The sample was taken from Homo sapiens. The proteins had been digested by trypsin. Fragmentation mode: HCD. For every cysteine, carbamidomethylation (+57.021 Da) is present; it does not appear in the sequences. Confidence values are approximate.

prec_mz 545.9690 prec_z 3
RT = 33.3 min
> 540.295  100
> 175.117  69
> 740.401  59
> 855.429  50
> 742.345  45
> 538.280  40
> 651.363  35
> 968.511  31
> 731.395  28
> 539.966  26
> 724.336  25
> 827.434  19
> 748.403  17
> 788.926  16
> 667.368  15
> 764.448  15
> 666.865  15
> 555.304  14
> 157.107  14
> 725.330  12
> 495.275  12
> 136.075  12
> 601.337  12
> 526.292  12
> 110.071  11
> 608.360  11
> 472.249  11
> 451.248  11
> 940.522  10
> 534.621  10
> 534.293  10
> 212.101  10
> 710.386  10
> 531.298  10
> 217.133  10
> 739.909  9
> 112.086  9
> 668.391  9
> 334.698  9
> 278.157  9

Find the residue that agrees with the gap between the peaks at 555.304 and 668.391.
The step is 113.087; leucine or isoleucine (L/I) has residue mass 113.084 and matches it.

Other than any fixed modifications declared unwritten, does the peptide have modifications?
No, none.

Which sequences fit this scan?
1. RFTYSSLLLSHRR [secure]

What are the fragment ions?
y1: 175.117
y4: 555.304
y4^2: 278.157
y5: 668.391
y5^2: 334.698
y11^2: 666.865
y12^2: 740.401
b6: 742.345
b7: 855.429
b8: 968.511
b12^2: 731.395
y1-H2O: 157.107
y3-NH3: 451.248
y4-NH3: 538.280
y5-NH3: 651.363
y6-NH3: 764.448
b6-H2O: 724.336
a7: 827.434
a8: 940.522
precursor-H2O^3: 539.966
precursor-NH3^3: 540.295
immonium H: 110.071
immonium R-NH3: 112.086
immonium Y: 136.075
y11^2 M+1: 667.368

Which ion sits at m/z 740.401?
The peak at m/z 740.401 is assigned to y12^2, which represents the last 12 residues (FTYSSLLLSHRR), charge 2+.

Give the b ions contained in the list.
b6, b7, b8 and b12.

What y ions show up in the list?
y1, y4, y5, y11 and y12.